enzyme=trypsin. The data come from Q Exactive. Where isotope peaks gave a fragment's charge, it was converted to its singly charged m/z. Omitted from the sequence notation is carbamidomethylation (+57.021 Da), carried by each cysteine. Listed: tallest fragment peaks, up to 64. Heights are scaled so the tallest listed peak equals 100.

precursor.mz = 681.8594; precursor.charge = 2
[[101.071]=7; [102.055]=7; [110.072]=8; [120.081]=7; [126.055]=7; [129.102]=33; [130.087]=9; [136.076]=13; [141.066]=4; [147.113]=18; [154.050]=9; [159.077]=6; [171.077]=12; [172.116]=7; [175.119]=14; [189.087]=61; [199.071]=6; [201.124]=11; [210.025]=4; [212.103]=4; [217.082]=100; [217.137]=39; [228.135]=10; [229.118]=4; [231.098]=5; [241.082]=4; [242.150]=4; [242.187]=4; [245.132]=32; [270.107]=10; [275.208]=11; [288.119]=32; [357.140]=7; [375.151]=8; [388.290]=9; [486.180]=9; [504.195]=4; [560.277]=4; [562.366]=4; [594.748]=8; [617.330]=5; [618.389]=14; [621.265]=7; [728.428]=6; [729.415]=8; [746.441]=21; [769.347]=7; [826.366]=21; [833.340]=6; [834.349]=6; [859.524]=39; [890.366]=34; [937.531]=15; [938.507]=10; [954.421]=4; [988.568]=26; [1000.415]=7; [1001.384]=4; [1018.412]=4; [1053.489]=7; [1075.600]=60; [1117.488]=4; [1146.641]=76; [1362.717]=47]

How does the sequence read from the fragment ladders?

From precursor m/z 681.8594 and charge 2+, the neutral mass comes to 1361.704 Da.

y series, read from the C-terminus, beginning at water plus a proton (19.018):
y1 147.113: +128.095 = K
y2 275.208: +128.095 = K
y3 388.290: +113.082 = L/I
y5 618.389: +230.099 = tentatively E + T, or M + V, order unknown
y6 746.441: +128.052 = Q
y7 859.524: +113.083 = L/I
y8 988.568: +129.044 = E
y9 1075.600: +87.032 = S
y10 1146.641: +71.041 = A
What remains between the final y ion and the whole peptide (MH+)? 216.07 = tentatively D + T, or E + S, order unknown

Reading the b ions from the N-terminus, with a proton (1.007) as the start:
b2 217.082: +216.075 = tentatively D + T, or E + S, order unknown
b3 288.119: +71.037 = A
b4 375.151: +87.032 = S
b5 504.195: +129.044 = E

So far the sequence reads [gap 216.075]ASELQ[gap 230.099]LKK, with masses in place of the unread parts. I and L are not distinguished.

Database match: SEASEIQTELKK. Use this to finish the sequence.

216.075: SE, 216.075 by calculation
230.099: TE, 230.090 by calculation
Whole peptide: calculated 1361.704 Da, measured 1361.704.

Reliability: confident, 99%
Fragment ions: 101.071 imm. Q, 102.055 imm. E, 129.102 y1-18, 130.087 y1-17, 141.066 int. AS-18, 147.113 y1, 159.077 int. AS, 189.087 a2, 199.071 b2-18, 217.082 b2, 231.098 int. TE, 242.150 int. IQ, 242.187 int. LK, 270.107 b3-18, 275.208 y2, 288.119 b3, 357.140 b4-18, 375.151 b4, 388.290 y3, 486.180 b5-18, 504.195 b5, 618.389 y5, 728.428 y6-18, 729.415 y6-17, 746.441 y6, 859.524 y7, 988.568 y8, 1075.600 y9, 1146.641 y10, 1362.717 precursor